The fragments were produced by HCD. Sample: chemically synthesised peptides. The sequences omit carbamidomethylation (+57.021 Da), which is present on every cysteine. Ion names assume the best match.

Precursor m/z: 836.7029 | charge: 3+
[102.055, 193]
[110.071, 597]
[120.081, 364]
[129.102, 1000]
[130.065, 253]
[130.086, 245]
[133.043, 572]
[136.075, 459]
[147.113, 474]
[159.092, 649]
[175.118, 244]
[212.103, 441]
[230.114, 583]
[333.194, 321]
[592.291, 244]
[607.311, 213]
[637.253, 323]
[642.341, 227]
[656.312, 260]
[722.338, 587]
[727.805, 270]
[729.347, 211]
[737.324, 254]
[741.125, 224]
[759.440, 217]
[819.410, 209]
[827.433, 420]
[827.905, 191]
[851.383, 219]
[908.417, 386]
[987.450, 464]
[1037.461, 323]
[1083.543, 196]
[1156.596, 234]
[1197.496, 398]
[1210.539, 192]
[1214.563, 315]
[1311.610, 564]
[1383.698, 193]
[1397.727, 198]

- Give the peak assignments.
  129.102  y(1)-H2O
159.092  immonium W
110.071  immonium H
722.338  b(6)
133.043  immonium C(cam)
1311.610  y(10)
147.113  y(1)
987.450  y(7)
136.075  immonium Y
212.103  int(PN)
1197.496  b(9)
908.417  b(7)
1037.461  b(8)
333.194  y(2)
1214.563  y(9)
727.805  y(11)-NH3^2+
656.312  y(10)^2+
130.086  y(1)-NH3
592.291  y(4)
607.311  b(5)
729.347  y(5)
102.055  immonium E

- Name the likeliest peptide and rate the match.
  KSDYLDWECPNLEEHMQWK - 99%